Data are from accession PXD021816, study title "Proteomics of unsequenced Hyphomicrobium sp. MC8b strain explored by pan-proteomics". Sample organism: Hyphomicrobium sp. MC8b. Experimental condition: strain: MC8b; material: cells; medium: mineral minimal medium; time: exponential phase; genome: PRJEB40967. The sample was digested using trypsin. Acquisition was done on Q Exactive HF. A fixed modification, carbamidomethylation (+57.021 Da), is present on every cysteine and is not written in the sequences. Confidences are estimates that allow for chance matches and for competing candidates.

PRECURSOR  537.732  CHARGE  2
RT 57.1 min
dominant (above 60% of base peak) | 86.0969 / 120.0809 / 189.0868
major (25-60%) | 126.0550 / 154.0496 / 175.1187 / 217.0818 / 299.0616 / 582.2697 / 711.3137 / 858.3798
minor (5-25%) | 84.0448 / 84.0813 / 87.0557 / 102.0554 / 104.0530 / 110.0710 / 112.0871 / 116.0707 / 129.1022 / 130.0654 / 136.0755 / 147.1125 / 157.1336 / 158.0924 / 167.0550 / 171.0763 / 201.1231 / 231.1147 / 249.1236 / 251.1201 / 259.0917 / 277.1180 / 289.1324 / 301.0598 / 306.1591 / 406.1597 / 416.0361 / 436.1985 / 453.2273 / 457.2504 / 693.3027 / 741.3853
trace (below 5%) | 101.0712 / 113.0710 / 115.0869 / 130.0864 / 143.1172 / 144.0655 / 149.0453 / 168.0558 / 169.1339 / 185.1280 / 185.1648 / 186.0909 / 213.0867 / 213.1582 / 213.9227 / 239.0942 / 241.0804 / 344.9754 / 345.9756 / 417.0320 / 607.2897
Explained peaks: E-H2O immonium 84.0448 | E immonium 102.0554 | M immonium 104.0530 | R-NH3 immonium 112.0871 | F immonium 120.0809 | y1-NH3 158.0924 | y1 175.1187 | a2 189.0868 | b2 217.0818 | internal-EE-H2O 241.0804 | internal-EF-CO 249.1236 | internal-EE 259.0917 | internal-EF 277.1180 | y2-NH3 289.1324 | y2 306.1591 | internal-EFE 406.1597 | y3-NH3 436.1985 | y3 453.2273 | y4 582.2697 | y5-H2O 693.3027 | y5 711.3137 | y6 858.3798
First choice: SEFEEFMR
Confidence in the match: 99%
Calculated monoisotopic mass: 1073.4488 Da | Explained intensity: 58% | Bond coverage: 6 of 7 | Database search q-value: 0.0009 | Precursor neutral mass: 1073.449 Da